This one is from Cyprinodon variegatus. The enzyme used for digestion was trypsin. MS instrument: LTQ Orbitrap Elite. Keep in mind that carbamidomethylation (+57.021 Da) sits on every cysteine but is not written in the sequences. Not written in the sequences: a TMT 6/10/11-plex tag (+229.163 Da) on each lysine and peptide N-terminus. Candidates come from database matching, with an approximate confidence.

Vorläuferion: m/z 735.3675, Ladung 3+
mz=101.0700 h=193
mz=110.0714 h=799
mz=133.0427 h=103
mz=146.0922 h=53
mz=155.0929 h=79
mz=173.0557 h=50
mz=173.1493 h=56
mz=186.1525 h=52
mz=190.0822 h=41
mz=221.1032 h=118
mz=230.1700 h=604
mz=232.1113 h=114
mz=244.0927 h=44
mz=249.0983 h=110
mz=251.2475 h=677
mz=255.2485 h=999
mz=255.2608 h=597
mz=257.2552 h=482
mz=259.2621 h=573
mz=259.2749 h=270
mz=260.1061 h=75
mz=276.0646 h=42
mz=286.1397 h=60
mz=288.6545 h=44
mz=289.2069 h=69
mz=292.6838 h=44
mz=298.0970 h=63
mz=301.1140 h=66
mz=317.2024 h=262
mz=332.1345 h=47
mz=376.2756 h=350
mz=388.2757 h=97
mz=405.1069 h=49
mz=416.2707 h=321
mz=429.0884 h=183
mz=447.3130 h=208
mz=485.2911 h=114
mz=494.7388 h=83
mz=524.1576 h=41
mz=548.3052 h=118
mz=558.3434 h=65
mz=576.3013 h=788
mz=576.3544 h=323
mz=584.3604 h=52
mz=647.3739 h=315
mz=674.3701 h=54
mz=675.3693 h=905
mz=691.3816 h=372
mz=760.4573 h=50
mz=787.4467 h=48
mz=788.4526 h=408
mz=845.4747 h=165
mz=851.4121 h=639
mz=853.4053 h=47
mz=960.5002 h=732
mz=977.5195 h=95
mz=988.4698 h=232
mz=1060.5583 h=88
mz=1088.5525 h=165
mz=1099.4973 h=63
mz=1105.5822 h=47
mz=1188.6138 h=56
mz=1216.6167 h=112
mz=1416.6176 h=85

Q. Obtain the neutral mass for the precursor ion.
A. Mass (neutral) 2203.081 Da, computed as (m/z − 1.00728) × 3.

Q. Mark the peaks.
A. {"376.2756": "y(1)", "447.3130": "y(2)", "576.3544": "y(3)", "691.3816": "y(4)", "851.4121": "y(5)", "988.4698": "y(6)", "494.7388": "y(6)++", "317.2024": "b(1)", "416.2707": "b(2)", "576.3013": "b(3)", "675.3693": "b(4)", "788.4526": "b(5)", "845.4747": "b(6)", "960.5002": "b(7)", "1088.5525": "b(8)", "1216.6167": "b(9)", "558.3434": "y(3)-H2O", "1099.4973": "y(7)-NH3", "289.2069": "a(1)", "388.2757": "a(2)", "548.3052": "a(3)", "647.3739": "a(4)", "760.4573": "a(5)", "1060.5583": "a(8)", "173.0557": "int(GD)", "232.1113": "int(VC-CO)", "244.0927": "int(DQ)", "260.1061": "int(VC)", "276.0646": "int(CD)", "286.1397": "int(LGD)", "298.0970": "int(HC)", "301.1140": "int(GDQ)", "405.1069": "int(CDE)", "101.0700": "Q immonium", "110.0714": "H immonium", "133.0427": "C(cam) immonium", "230.1700": "tag ion"}

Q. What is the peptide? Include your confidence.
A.
* SVCVLGDQQHCDEAK (prob. 0.99)

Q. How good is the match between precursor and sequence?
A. Since the calculated m/z is 735.3662, the error works out to +1.8 ppm.

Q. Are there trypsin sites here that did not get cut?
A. There are none.

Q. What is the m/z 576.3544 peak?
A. The ion observed at m/z 576.3544 is y(3). It represents the last 3 residues (EAK), charge 1+.

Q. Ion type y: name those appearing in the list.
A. y1, y2, y3, y4, y5 and y6.